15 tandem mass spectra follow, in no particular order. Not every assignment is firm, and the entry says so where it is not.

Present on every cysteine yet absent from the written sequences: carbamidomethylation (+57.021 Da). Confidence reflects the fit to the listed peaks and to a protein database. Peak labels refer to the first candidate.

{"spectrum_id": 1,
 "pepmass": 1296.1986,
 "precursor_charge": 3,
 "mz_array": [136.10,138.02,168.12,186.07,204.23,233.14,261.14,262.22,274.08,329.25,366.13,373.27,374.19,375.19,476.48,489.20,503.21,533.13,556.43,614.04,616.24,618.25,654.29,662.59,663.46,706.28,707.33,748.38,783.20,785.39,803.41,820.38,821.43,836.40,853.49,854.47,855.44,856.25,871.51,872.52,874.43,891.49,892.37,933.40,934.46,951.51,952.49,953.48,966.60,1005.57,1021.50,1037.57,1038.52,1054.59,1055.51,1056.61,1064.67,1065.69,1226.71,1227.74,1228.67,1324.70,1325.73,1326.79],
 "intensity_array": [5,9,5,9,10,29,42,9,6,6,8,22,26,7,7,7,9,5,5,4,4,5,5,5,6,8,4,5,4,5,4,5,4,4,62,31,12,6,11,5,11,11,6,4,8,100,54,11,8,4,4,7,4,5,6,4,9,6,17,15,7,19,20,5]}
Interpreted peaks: -
Proposed sequence: no peptide assigned
Measured neutral mass: 3885.574 Da

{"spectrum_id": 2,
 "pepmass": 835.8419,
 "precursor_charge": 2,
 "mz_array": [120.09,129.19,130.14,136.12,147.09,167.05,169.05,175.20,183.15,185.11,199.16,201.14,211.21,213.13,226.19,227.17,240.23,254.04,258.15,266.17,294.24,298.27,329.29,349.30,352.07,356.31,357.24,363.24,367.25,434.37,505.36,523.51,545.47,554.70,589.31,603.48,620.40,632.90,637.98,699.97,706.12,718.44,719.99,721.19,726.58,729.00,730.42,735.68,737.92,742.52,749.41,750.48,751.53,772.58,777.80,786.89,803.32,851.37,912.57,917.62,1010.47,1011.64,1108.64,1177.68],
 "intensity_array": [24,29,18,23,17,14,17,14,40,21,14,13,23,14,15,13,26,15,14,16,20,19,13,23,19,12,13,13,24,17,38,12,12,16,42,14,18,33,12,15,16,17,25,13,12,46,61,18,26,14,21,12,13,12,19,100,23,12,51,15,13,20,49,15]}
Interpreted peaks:
y1: 147.09
y2: 294.24
y5: 603.48
y6: 718.44
y8: 1010.47
b2: 211.21
b3: 298.27
y1-H2O: 129.19
y3-H3PO4: 363.24
y4-H3PO4: 434.37
y5-H3PO4: 505.36
y6-H3PO4: 620.40
y7-H3PO4: 749.41
y8-H3PO4: 912.57
y9-H3PO4: 1011.64
y10-H3PO4: 1108.64
y13-H3PO4²⁺: 730.42
b4-H3PO4: 367.25
a2: 183.15
precursor-H3PO4²⁺: 786.89
F immonium: 120.09
Y immonium: 136.12
y7-H3PO4 iso1: 750.48
Proposed sequence: LPSS[Phospho]PVYEDAAS[Phospho]FK
Match confidence: strong
Other candidates: LPS[Phospho]SPVYEDAAS[Phospho]FK - very weak
Positional isomers that this scan does not fully resolve.
Chemical formula: C69H105N15O29P2; Calculated mass: 1669.6678 Da; Share of listed intensity explained: 48%; Protein: Src substrate cortactin (CTTN, Q14247); Location: 415-428; Measured neutral mass: 1669.669 Da

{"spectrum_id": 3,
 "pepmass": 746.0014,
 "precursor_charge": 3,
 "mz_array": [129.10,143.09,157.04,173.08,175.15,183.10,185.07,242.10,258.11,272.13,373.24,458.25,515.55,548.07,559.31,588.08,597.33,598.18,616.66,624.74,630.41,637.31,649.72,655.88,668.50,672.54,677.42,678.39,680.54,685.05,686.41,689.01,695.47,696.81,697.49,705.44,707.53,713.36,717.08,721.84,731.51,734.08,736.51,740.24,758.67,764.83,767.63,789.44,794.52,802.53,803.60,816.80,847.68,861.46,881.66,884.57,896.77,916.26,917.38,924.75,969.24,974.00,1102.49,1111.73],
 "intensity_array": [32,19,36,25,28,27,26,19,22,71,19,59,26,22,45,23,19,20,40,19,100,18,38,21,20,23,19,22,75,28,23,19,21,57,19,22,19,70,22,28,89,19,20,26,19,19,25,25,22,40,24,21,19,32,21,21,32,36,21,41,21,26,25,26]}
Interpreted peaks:
y1: 175.15
y4: 458.25
y5: 559.31
y6: 630.41
y7: 731.51
y8: 802.53
y9: 916.26
y12²⁺: 616.66
b3: 258.11
y1-H2O: 157.04
y17-H3PO4²⁺: 884.57
b2-H2O: 183.10
a2: 173.08
precursor-H3PO4³⁺: 713.36
precursor-H2O³⁺: 740.24
y8 iso1: 803.60
y9 iso1: 917.38
Proposed sequence: EAGLS[Phospho]QSHDDLSNATATPSVR
Match confidence: weak
Other candidates: EAGLSQS[Phospho]HDDLSNATATPSVR - very weak
Positional isomers that this scan does not fully resolve.
Protein: Phospholipid transfer protein C2CD2L (C2CD2L, O14523); Location: 656-676; Measured neutral mass: 2234.982 Da

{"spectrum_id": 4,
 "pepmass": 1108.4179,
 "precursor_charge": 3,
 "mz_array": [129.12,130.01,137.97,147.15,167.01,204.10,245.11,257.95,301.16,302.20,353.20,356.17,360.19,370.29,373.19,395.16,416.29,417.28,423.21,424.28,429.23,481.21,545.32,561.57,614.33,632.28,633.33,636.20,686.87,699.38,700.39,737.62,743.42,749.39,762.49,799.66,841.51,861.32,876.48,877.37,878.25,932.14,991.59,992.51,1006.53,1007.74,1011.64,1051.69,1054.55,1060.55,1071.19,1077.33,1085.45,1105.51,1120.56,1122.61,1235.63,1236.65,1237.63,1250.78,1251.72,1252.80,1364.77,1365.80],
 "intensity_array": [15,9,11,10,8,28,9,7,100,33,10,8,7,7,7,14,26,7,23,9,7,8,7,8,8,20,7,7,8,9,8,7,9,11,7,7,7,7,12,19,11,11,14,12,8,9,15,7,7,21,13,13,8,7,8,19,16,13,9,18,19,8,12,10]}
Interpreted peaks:
y1: 147.15
y2: 204.10
y3: 301.16
y4: 416.29
y5: 545.32
y6: 632.28
y8: 876.48
y9: 991.59
y10: 1120.56
y11: 1235.63
y12: 1364.77
b4: 423.21
b8: 877.37
b9: 1006.53
b10²⁺: 561.57
b11: 1250.78
y1-H2O: 129.12
y6-H2O: 614.33
y7-H2O: 743.42
y4 iso1: 417.28
y6 iso1: 633.33
b8 iso1: 878.25
y11 iso1: 1236.65
y12 iso1: 1365.80
Proposed sequence: DLGHPVEEEDELES[Phospho]GDQEDEDDESEDPGK
Match confidence: very strong
Chemical formula: C129H192N33O68P; Calculated mass: 3322.2318 Da; Share of listed intensity explained: 50%; Protein: General vesicular transport factor p115 (USO1, O60763); Location: 929-957; Measured neutral mass: 3322.232 Da

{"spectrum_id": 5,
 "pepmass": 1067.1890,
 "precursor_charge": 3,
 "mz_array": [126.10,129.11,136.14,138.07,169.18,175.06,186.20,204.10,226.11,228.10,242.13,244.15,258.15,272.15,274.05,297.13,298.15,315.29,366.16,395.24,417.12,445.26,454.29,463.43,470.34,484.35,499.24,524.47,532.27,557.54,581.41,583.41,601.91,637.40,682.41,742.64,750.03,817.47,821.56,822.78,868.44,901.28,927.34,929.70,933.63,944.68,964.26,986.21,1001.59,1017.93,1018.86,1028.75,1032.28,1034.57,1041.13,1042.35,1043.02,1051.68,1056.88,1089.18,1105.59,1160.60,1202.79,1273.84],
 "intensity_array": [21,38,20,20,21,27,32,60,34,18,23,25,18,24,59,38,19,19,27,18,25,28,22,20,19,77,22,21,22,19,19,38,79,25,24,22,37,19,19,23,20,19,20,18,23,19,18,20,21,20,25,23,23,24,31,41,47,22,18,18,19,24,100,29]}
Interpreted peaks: -
Proposed sequence: none found
Measured neutral mass: 3198.545 Da

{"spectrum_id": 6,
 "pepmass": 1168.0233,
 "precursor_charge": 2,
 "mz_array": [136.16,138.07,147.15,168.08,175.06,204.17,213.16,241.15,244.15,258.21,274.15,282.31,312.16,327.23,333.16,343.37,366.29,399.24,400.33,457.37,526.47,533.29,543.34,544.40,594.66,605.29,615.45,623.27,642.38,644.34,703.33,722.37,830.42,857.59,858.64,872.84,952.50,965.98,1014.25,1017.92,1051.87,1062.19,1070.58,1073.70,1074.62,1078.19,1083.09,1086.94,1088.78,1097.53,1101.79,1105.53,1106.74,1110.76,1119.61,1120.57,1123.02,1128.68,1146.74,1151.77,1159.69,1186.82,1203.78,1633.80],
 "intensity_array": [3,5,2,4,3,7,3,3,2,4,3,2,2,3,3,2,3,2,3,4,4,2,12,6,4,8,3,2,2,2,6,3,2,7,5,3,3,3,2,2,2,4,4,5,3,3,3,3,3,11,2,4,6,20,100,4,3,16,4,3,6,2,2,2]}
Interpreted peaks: -
Proposed sequence: no peptide assigned
Measured neutral mass: 2334.032 Da

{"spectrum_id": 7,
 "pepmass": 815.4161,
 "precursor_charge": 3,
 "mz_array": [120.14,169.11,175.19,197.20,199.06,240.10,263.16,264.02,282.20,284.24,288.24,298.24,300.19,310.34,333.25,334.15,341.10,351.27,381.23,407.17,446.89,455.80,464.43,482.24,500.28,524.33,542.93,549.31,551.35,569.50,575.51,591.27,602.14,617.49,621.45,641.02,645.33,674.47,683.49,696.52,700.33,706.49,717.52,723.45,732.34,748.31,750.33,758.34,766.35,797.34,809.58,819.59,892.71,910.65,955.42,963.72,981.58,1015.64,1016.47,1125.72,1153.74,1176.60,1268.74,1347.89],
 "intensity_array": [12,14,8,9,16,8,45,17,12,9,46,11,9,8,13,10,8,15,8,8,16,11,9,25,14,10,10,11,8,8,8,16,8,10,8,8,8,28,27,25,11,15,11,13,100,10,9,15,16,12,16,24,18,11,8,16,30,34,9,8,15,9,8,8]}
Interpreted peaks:
y1: 175.19
y2: 288.24
y5: 591.27
y6: 706.49
y7: 819.59
y9: 1015.64
y13²⁺: 732.34
b2: 199.06
b3: 300.19
b5: 500.28
b7: 696.52
b9: 910.65
b10: 981.58
y12-H3PO4: 1268.74
b3-H2O: 282.20
b5-H2O: 482.24
Proposed sequence: TPTISPVITAPPSS[Phospho]PVLDTSDIR
Match confidence: strong
Other candidates: TPTISPVITAPPS[Phospho]SPVLDTSDIR - very weak
Positional isomers that this scan does not fully resolve.
Chemical formula: C104H175N26O39P; Calculated mass: 2443.2247 Da; Share of listed intensity explained: 40%; Protein: Protein bicaudal D homolog 1 (BICD1, Q96G01); Location: 597-619; Measured neutral mass: 2443.226 Da

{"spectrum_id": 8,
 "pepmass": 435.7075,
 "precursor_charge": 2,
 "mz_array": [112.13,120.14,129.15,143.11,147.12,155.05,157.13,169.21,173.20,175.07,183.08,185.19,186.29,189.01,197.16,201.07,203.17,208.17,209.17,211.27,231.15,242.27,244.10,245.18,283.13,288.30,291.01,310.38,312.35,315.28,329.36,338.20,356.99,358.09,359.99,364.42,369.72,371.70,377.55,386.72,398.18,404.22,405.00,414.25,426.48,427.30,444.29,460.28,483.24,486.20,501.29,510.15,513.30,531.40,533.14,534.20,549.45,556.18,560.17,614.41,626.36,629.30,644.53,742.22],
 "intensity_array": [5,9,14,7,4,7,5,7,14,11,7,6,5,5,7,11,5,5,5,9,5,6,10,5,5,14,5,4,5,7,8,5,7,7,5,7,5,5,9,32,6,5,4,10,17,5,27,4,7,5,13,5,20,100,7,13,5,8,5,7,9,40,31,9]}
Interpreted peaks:
y1: 175.07
y2: 288.30
y5: 629.30
y6: 742.22
b2: 129.15
b3: 242.27
b4: 329.36
y1-H2O: 157.13
y4-H3PO4: 444.29
y5-H3PO4: 531.40
y6-H3PO4: 644.53
precursor-H3PO4²⁺: 386.72
Proposed sequence: GALSSS[Phospho]LR
Match confidence: moderate
Other candidates: GALSS[Phospho]SLR - very weak
Positional isomers that this scan does not fully resolve.
Protein: IQ motif and SEC7 domain-containing protein 2 (IQSEC2, Q5JU85); Location: 1138-1145; Measured neutral mass: 869.400 Da

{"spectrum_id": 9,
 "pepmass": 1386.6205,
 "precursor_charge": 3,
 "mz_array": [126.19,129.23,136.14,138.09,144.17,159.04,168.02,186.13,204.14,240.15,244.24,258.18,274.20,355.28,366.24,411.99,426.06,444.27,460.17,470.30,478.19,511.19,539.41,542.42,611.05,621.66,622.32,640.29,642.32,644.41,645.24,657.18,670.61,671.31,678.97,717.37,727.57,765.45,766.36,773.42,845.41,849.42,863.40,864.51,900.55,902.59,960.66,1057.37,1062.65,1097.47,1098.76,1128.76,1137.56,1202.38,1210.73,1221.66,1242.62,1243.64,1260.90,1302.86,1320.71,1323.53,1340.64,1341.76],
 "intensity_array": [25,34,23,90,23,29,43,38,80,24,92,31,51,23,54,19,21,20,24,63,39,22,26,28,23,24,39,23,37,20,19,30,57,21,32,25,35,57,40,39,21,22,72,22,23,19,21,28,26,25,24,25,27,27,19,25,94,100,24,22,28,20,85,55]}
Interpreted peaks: -
Proposed sequence: no peptide assigned
Measured neutral mass: 4156.840 Da

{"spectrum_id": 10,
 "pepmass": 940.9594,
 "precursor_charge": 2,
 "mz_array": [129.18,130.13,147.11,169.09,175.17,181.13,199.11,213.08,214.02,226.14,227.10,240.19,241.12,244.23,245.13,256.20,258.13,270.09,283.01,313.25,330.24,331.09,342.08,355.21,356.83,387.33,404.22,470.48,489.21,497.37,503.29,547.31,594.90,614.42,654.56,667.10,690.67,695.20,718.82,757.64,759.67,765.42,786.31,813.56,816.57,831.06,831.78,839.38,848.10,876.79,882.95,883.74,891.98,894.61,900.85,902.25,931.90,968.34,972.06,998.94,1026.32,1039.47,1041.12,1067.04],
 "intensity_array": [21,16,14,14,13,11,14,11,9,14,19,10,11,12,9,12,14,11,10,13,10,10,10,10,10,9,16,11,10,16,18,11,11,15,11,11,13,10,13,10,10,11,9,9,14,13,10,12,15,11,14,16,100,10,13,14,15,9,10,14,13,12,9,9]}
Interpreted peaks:
y1: 147.11
y3: 404.22
y4: 503.29
b2: 244.23
b7: 765.42
b8: 894.61
y2-H2O: 258.13
b2-H2O: 226.14
b2-NH3: 227.10
b3-H3PO4: 313.25
b5-H3PO4: 497.37
a1 or y1-H2O: 129.18
precursor-H3PO4²⁺: 891.98
precursor-H2O²⁺: 931.90
Proposed sequence: RSS[Phospho]AIGIENIQEVQEK
Match confidence: moderate
Other candidates: RS[Phospho]SAIGIENIQEVQEK - very weak
Positional isomers that this scan does not fully resolve.
Protein: Rap1 GTPase-activating protein 1 (RAP1GAP, P47736); Location: 497-512; Measured neutral mass: 1879.904 Da

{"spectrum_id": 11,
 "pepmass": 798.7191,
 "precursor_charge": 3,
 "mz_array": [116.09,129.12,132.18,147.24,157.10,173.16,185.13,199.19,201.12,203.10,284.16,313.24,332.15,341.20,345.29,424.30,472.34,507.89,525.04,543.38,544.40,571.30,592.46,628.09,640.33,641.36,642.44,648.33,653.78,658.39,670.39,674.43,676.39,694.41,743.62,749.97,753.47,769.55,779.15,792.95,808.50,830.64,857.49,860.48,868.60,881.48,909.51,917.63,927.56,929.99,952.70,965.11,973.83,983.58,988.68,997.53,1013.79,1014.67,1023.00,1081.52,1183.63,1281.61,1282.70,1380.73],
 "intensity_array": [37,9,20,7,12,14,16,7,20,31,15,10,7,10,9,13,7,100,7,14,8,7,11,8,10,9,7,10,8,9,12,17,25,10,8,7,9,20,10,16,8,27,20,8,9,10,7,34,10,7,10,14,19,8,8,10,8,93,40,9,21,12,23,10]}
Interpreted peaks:
y1: 147.24
y3: 345.29
y6: 674.43
y8: 830.64
y9: 917.63
y10: 1014.67
y10²⁺: 507.89
y13²⁺: 658.39
y19²⁺: 997.53
b2: 201.12
b5: 472.34
b12: 1281.61
b13: 1380.73
y1-H2O: 129.12
y19-H2O²⁺: 988.68
b3-H2O: 284.16
b12-H3PO4: 1183.63
b12-H3PO4²⁺: 592.46
b13-H3PO4: 1282.70
a2 or y3²⁺: 173.16
precursor-H2O³⁺: 792.95
Proposed sequence: VTTVAS[Phospho]HTSDSDVPSGVTEVVVK
Match confidence: weak
Other candidates: VTTVASHTS[Phospho]DSDVPSGVTEVVVK - very weak; VTT[Phospho]VASHTSDSDVPSGVTEVVVK - very weak; VTTVASHT[Phospho]SDSDVPSGVTEVVVK - very weak
Positional isomers that this scan does not fully resolve.
Protein: Clusterin (CLU, P10909); Location: 386-408; Measured neutral mass: 2393.135 Da

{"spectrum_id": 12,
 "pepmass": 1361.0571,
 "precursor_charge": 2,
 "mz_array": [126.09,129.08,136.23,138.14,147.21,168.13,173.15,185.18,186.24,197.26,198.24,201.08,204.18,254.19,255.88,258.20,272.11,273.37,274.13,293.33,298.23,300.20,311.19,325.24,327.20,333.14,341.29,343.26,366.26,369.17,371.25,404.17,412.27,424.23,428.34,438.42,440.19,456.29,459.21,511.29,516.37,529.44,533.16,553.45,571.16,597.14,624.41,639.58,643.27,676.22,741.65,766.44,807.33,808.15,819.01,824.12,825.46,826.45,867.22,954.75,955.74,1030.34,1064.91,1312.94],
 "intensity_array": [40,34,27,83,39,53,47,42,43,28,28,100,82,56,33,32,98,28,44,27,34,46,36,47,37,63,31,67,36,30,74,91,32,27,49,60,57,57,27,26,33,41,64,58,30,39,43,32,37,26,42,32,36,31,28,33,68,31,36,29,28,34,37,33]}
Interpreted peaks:
y1: 147.21
y2: 333.14
y3: 404.17
y4: 533.16
y6: 825.46
b2: 201.08
b3: 272.11
b4: 343.26
b5: 456.29
b6: 571.16
y1-H2O: 129.08
a2: 173.15
Y immonium: 136.23
y6 iso1: 826.45
Proposed sequence: SLAALDALNT[Phospho]DDENDEEEYEAWK
Match confidence: very strong
Chemical formula: C112H166N27O50P; Calculated mass: 2720.1014 Da; Share of listed intensity explained: 29%; Protein: Microfibrillar-associated protein 1 (MFAP1, P55081); Location: 258-280; Measured neutral mass: 2720.100 Da

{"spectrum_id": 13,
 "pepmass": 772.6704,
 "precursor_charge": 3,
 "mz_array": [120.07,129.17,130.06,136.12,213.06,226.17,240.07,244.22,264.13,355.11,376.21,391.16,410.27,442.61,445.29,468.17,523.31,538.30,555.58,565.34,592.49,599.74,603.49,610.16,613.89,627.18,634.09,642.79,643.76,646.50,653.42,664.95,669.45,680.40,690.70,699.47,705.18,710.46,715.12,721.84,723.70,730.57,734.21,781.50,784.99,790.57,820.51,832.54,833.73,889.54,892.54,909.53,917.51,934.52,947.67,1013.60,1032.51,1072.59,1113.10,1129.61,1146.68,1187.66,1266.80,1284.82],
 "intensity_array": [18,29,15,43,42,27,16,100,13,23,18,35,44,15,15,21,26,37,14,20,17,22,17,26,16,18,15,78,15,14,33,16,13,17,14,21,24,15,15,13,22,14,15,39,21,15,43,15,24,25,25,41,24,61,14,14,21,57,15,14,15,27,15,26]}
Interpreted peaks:
y2: 244.22
y4: 538.30
y5: 653.42
y6: 781.50
y7: 909.53
y8: 1072.59
y9: 1187.66
y10²⁺: 642.79
b4: 410.27
b5: 523.31
b9: 1032.51
b10: 1129.61
b10²⁺: 565.34
b14²⁺: 832.54
y1-H2O: 129.17
b3-H2O: 264.13
b8-H3PO4: 820.51
b9-H3PO4: 934.52
b11-H3PO4: 1146.68
b11-H2O²⁺: 613.89
y3 or y6²⁺: 391.16
F immonium: 120.07
Y immonium: 136.12
Proposed sequence: GSHQIS[Phospho]LDNPDYQQDFFPK
Match confidence: strong
Chemical formula: C100H143N26O36P; Calculated mass: 2314.9896 Da; Share of listed intensity explained: 52%; Protein: Epidermal growth factor receptor (EGFR, P00533); Location: 1161-1179; Measured neutral mass: 2314.989 Da

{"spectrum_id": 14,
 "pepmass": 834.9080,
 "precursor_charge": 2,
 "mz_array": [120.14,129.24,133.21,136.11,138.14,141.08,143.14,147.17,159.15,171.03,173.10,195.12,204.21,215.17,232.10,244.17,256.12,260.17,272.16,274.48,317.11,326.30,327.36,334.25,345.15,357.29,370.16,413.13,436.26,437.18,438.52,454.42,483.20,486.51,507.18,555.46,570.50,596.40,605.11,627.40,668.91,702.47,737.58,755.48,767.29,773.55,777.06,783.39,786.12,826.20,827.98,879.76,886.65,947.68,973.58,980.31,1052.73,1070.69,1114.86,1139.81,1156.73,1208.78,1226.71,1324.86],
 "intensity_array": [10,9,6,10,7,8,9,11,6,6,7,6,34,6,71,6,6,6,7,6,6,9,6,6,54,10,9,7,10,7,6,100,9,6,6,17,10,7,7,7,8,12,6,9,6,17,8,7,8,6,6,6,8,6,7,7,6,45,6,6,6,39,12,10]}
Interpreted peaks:
y1: 147.17
y2: 260.17
y3: 357.29
y4: 454.42
y5: 555.46
y6: 702.47
y7: 773.55
y8: 886.65
y9: 973.58
y10: 1070.69
y12: 1324.86
b2: 232.10
b3: 345.15
b7: 783.39
y1-H2O: 129.24
y4-H2O: 436.26
y10-H2O: 1052.73
y11-H3PO4: 1139.81
y11-H3PO4²⁺: 570.50
y12-H3PO4: 1226.71
a1: 133.21
a2: 204.21
F immonium: 120.14
Proposed sequence: CALSS[Phospho]PSLAFTPPIK
Match confidence: strong
Other candidates: CALS[Phospho]SPSLAFTPPIK - very weak
Positional isomers that this scan does not fully resolve.
Chemical formula: C72H118N17O24PS; Calculated mass: 1667.7994 Da; Share of listed intensity explained: 61%; Protein: Nucleoporin NUP35 (NUP35, Q8NFH5); Location: 255-269; Measured neutral mass: 1667.801 Da

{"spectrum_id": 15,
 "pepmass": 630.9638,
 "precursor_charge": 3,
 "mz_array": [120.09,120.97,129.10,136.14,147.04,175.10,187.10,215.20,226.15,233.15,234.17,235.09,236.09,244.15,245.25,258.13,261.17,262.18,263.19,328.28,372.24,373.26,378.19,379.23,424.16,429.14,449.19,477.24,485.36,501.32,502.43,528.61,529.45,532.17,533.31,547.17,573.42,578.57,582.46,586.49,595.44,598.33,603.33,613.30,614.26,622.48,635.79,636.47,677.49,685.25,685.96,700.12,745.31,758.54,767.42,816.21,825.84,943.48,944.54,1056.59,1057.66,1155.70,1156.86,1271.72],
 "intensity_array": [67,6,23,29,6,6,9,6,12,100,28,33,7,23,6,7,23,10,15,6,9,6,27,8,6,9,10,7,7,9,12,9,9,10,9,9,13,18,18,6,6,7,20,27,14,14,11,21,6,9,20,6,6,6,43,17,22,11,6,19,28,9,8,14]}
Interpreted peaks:
y1: 147.04
y2: 244.15
y3: 372.24
y4: 501.32
y6: 745.31
y13²⁺: 816.21
b2: 261.17
b3: 424.16
y1-H2O: 129.10
y2-H2O: 226.15
y5-NH3: 613.30
y8-H3PO4: 943.48
y9-H3PO4: 1056.59
y10-H3PO4²⁺: 578.57
y11-H3PO4²⁺: 635.79
b10-H3PO4²⁺: 582.46
b10-H2O²⁺: 622.48
a2: 233.15
y11²⁺ or y12-H3PO4²⁺: 685.25
F immonium: 120.09
Y immonium: 136.14
y5-NH3 iso1: 614.26
y8-H3PO4 iso1: 944.54
Proposed sequence: FIYVDVLS[Phospho]EDEEKPK
Match confidence: very strong
Chemical formula: C83H128N17O31P; Calculated mass: 1889.8700 Da; Share of listed intensity explained: 49%; Protein: SAM and SH3 domain-containing protein 1 (SASH1, O94885); Location: 607-621; Measured neutral mass: 1889.870 Da

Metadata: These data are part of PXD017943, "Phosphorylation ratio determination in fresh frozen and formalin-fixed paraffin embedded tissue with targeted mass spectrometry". Source species: Homo sapiens. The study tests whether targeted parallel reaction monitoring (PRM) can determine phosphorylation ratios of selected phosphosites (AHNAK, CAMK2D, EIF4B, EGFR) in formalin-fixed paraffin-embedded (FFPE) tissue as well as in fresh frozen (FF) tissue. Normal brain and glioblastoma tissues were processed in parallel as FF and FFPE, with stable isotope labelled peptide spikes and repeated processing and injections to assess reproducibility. Measured on Orbitrap Fusion Lumos. Fragments were measured at unit resolution, so match them within 0.5 m/z.